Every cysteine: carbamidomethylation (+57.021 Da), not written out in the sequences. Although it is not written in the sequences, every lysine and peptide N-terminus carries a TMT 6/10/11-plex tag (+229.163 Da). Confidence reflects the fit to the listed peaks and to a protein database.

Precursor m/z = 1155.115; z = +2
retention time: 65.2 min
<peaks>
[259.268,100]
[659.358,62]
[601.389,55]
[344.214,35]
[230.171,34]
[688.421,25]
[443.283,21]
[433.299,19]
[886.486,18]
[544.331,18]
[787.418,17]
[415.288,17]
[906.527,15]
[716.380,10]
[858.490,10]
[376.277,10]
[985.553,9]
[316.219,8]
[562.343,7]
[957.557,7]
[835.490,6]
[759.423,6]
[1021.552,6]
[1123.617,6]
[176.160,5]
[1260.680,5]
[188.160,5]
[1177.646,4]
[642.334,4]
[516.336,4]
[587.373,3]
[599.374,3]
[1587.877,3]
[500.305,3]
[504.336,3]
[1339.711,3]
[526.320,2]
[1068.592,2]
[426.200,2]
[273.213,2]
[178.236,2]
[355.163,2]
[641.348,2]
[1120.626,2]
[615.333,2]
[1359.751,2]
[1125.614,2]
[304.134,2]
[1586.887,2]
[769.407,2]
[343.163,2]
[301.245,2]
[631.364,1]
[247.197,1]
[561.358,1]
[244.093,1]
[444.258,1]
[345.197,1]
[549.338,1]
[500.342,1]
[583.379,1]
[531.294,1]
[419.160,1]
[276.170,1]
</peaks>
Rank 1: NVTN(deam)GAVVM(ox)GVDAFSPAGK
ID confidence: near certain
Formula: C95[13C]8H167N23[15N]2O32S
Calculated mass: 2308.2139 Da
Cleavages seen: 18 of 18
Protein: Uncharacterized serine protease YyxA (yyxA, P39668)
Residues: 321-339
Fragment annotation:
230.171 whole tag
244.093 internal N(deam)GA
304.134 internal VM(ox)G
316.219 a1
343.163 internal N(deam)GAV
344.214 b1
376.277 y1
415.288 a2
419.160 internal M(ox)GVD
433.299 y2
443.283 b2
504.336 y3
516.336 a3
526.320 b3-H2O
544.331 b3
583.379 y4-H2O
601.389 y4
631.364 a4
641.348 b4-H2O
642.334 b4-NH3
659.358 b4
688.421 y5
716.380 b5
759.423 a6
769.407 b6-H2O
787.418 b6
835.490 y6
858.490 a7
886.486 b7
906.527 y7
957.557 a8
985.553 b8
1021.552 y8
1068.592 b9-CH4SO
1120.626 y9
1125.614 b10-CH4SO
1177.646 y10
1260.680 y11-CH4SO
1339.711 b12-CH4SO
1359.751 y12-CH4SO
1586.887 y15-CH4SO
1587.877 y15-CH4SO 13C

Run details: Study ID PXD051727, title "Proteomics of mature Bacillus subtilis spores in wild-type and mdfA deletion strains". Organism: Bacillus subtilis PY79. Recorded for this sample: strain: PY79; material: mature spores; extract: high pH reversed-phase peptide fraction; fraction: 4. Protein cleavage by trypsin. Acquired on Orbitrap Fusion.